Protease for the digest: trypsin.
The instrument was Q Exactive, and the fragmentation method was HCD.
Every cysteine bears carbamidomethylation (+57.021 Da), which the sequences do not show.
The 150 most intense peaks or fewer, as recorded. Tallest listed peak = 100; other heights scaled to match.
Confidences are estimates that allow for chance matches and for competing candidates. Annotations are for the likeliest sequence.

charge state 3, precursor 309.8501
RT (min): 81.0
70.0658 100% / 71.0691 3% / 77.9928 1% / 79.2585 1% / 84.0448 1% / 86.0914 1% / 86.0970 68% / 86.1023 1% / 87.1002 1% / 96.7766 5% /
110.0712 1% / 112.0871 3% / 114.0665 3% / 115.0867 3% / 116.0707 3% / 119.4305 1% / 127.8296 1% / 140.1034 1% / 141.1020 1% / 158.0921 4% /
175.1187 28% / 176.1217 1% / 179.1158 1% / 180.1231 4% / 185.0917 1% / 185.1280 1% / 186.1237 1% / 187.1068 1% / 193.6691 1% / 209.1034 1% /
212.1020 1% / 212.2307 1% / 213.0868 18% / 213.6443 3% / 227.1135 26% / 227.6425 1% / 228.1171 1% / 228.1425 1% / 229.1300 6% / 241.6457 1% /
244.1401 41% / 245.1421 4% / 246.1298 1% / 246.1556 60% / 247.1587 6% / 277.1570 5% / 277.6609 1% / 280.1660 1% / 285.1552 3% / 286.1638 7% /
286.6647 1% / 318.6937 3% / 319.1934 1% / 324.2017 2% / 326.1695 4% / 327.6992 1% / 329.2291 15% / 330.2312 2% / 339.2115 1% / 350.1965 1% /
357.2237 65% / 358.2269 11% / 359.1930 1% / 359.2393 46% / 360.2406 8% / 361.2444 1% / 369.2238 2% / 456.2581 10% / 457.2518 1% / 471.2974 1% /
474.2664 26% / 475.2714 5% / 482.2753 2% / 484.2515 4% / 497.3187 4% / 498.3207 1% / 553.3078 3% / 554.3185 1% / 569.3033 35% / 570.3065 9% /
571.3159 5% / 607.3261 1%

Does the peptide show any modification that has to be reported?
No.

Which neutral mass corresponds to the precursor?
Evaluating 3 × (m/z − 1.00728) gives 926.528 Da.

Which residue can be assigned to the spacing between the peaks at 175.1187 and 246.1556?
They sit 71.0369 apart, and that matches alanine (A) (residue mass 71.0371).

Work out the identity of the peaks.
70.0658 imm(P); 71.0691 imm(P) isotope; 86.0970 imm(L/I); 87.1002 imm(L/I) isotope; 112.0871 imm(R-NH3); 158.0921 y1-NH3; 175.1187 y1; 176.1217 y1 isotope; 179.1158 b3++; 180.1231 y3++; 185.0917 internal PD-CO; 185.1280 internal LA; 213.0868 internal PD; 227.1135 b2-NH3; 227.6425 b4++; 228.1171 b2-NH3 isotope; 229.1300 y2-NH3; 244.1401 b2; 245.1421 b2 isotope; 246.1556 y2; 247.1587 y2 isotope; 277.1570 y5-H2O++; 277.6609 y5-H2O++ isotope; 285.1552 b5++; 286.1638 y5++; 286.6647 y5++ isotope; 326.1695 internal LPD; 329.2291 a3; 330.2312 a3 isotope; 339.2115 b3-H2O; 357.2237 b3; 358.2269 b3 isotope; 359.2393 y3; 360.2406 y3 isotope; 361.2444 y3 2nd isotope; 456.2581 y4-H2O; 474.2664 y4; 475.2714 y4 isotope; 482.2753 internal RLPD; 553.3078 y5-H2O; 569.3033 b5; 570.3065 b5 isotope

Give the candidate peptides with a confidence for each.
#1 SRLPDLAR	99%